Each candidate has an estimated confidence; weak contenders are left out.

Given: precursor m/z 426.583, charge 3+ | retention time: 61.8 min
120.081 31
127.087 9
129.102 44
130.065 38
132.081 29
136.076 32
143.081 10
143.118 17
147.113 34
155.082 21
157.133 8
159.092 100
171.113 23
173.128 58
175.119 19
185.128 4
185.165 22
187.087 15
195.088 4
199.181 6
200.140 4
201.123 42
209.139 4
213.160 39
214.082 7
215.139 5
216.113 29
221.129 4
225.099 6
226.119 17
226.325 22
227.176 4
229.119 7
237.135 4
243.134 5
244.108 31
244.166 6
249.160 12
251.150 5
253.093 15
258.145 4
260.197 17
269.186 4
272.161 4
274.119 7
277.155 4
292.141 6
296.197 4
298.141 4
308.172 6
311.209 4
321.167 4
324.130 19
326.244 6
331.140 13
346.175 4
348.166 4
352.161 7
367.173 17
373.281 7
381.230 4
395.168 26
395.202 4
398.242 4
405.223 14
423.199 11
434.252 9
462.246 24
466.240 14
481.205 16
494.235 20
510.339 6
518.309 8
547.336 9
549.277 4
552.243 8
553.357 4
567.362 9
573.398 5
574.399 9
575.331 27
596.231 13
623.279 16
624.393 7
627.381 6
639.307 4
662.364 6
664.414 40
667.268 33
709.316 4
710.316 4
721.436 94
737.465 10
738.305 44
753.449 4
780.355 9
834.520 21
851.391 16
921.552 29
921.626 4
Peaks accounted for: 147.113: y1 +K, 260.197: y2 +I, 373.281: y3 +L, 510.339: y4 +H, 567.362: y5 +G, 664.414: y6 +P, 721.436: y7 +G, 834.520: y8 +I, 921.552: y9 +S, 171.113: b2 +LG, 129.102: y1-H2O, 143.118: a2, 258.145: int SIG, 292.141: int PGH, 308.172: int GHL, 331.140: int GWS, 405.223: int PGHL, 518.309: int PGHLI, 159.092: W immonium
Sequences that fit:
1. LGWSIGPGHLIK (prob. 0.99)
Theoretical neutral mass: 1276.7292 Da
Bonds covered: 10 of 11
Measured neutral mass: 1276.727 Da
Residues the ladder does not order: L1-G2

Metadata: The sample originates from Rattus norvegicus. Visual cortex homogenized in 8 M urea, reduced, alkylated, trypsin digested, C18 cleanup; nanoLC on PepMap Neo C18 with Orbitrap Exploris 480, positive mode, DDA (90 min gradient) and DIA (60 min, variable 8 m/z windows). The sample: strain: Brown Norway; material: visual cortex; treatment: orchiectomy. The digestion used trypsin. Analysis was carried out on Orbitrap Exploris 480.